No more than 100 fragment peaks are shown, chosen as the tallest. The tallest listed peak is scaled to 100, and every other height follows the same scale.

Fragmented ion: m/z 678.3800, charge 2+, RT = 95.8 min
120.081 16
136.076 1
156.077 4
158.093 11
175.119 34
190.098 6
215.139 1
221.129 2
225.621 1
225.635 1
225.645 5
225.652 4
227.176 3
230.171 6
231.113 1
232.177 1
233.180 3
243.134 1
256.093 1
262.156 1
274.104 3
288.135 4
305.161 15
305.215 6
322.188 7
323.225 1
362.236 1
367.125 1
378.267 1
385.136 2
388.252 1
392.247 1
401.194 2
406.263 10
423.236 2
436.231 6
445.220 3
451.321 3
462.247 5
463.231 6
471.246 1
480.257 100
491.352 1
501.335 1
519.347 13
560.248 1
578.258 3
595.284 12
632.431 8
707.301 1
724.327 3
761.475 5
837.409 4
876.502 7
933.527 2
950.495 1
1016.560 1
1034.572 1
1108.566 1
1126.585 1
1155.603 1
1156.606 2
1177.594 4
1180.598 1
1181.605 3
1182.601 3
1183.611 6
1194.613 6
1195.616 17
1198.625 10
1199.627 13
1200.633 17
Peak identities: {"175.119": "y1 +R", "322.188": "y2 +F", "423.236": "y3 +T", "480.257": "y4 +G", "595.284": "y5 +D", "724.327": "y6 +E", "837.409": "y7 +L", "950.495": "y8 +L", "406.263": "b1 +(+304.21)-T", "519.347": "b2 +L", "632.431": "b3 +L", "761.475": "b4 +E", "876.502": "b5 +D", "933.527": "b6 +G", "1034.572": "b7 +T", "158.093": "y1-NH3", "305.161": "y2-NH3", "462.247": "y4-H2O", "463.231": "y4-NH3", "578.258": "y5-NH3", "707.301": "y6-NH3", "501.335": "b2-H2O", "1016.560": "b7-H2O", "378.267": "a1", "491.352": "a2", "215.139": "internal-LE-CO", "227.176": "internal-LL", "243.134": "internal-LE", "256.093": "internal-DGT-H2O", "274.104": "internal-DGT", "471.246": "internal-LLED", "120.081": "imm F", "305.215": "whole tag"}
Peptide candidates:
#1 (+304.21)-TLLEDGTFR, 0.99
Modified residues: a TMTpro tag on the N-terminus; Chemical formula: C54[13C]7H99N13[15N]2O19; Precursor error: +2.7 ppm; Intensity explained: 66%; Bond coverage: 8 of 8

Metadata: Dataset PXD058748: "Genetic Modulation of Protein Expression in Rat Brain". The origin of the sample is Rattus norvegicus. Sample conditions: material: whole brain. The proteins were cleaved with trypsin. These are HCD spectra acquired on Orbitrap Fusion.